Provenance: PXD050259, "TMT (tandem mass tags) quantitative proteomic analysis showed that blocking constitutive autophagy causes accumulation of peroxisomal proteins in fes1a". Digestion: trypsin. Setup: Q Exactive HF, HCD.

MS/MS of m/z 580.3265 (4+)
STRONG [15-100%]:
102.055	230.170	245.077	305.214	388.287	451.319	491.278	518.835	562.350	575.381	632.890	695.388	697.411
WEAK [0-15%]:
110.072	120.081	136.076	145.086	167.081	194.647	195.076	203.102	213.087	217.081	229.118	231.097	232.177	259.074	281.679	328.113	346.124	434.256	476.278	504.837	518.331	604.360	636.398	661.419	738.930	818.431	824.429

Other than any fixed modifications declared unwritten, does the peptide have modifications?
Yes, as follows: a TMTpro tag on the N-terminus, a TMTpro tag on K4 and a TMTpro tag on K12.

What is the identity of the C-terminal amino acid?
Lysine, symbol K.

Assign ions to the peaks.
[(451.319, "y1"), (518.835, "b4++"), (562.350, "y2-H2O"), (632.890, "b6++"), (305.214, "cleaved tag"), (695.388, "y3"), (102.055, "imm(E)"), (491.278, "b2"), (575.381, "b5++"), (697.411, "b7++"), (245.077, "internal-DE"), (434.256, "b1"), (217.081, "internal-DE-CO"), (229.118, "internal-LD"), (604.360, "b3"), (328.113, "internal-DET-H2O"), (213.087, "internal-ET-H2O"), (738.930, "b8-H2O++"), (231.097, "internal-ET"), (203.102, "internal-ET-CO"), (824.429, "y4"), (281.679, "y2-H2O++"), (661.419, "internal-K(tmtpro)LD"), (346.124, "internal-DET")]

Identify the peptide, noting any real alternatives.
(tmtpro)-EGLK(tmtpro)LDETEDEK(tmtpro) (near certain, 99%)

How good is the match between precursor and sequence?
Expected m/z 580.3281; deviation -2.8 ppm.

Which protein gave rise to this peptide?
Heat shock protein 90-2 (HSP90-2, P55737), residues 518 to 529; number of other genes with the same peptide: 7.